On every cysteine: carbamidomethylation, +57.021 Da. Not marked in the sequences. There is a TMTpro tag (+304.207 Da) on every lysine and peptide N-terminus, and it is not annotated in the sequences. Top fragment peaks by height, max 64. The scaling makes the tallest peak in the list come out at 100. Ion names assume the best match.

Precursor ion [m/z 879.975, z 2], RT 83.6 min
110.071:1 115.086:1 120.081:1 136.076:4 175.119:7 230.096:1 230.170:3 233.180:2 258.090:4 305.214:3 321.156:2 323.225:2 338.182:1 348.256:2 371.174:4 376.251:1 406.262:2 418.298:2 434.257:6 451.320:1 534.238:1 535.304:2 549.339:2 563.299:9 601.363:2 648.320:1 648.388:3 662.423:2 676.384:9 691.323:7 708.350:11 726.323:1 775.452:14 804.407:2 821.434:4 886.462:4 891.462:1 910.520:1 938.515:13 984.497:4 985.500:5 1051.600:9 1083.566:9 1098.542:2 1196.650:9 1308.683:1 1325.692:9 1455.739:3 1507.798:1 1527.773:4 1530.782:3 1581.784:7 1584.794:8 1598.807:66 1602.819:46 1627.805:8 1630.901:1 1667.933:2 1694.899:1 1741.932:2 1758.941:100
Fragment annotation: {"175.119": "y1", "338.182": "y2", "708.350": "y5", "821.434": "y6", "984.497": "y7", "1083.566": "y8", "1196.650": "y9", "1325.692": "y10", "434.257": "b1", "563.299": "b2", "676.384": "b3", "775.452": "b4", "938.515": "b5", "1051.600": "b6", "1308.683": "b8", "321.156": "y2-NH3", "691.323": "y5-NH3", "804.407": "y6-NH3", "406.262": "a1", "535.304": "a2", "648.388": "a3", "910.520": "a5", "1758.941": "precursor", "371.174": "int LPC", "534.238": "int YLPC", "136.076": "imm. Y", "305.214": "cleaved tag"}
Plausible peptides:
#1 EEIVYLPCIYR | 0.99
Formula: C75[13C]7H128N16[15N]2O22S; Calculated mass: 1757.9347 Da; Explained intensity: 56%; Cleavages seen: 9 of 10; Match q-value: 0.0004; Precursor neutral mass: 1757.935 Da

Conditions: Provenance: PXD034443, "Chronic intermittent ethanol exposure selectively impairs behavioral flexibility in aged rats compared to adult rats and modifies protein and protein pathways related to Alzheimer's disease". Sample: Rattus norvegicus. Experimental condition: material: hippocampus; time: aged (70 weeks old at start); tmt mix: ethanol gavage and water gavage rats; fraction: 2. The proteins were cleaved with trypsin. Mass spectrometer: Q Exactive HF.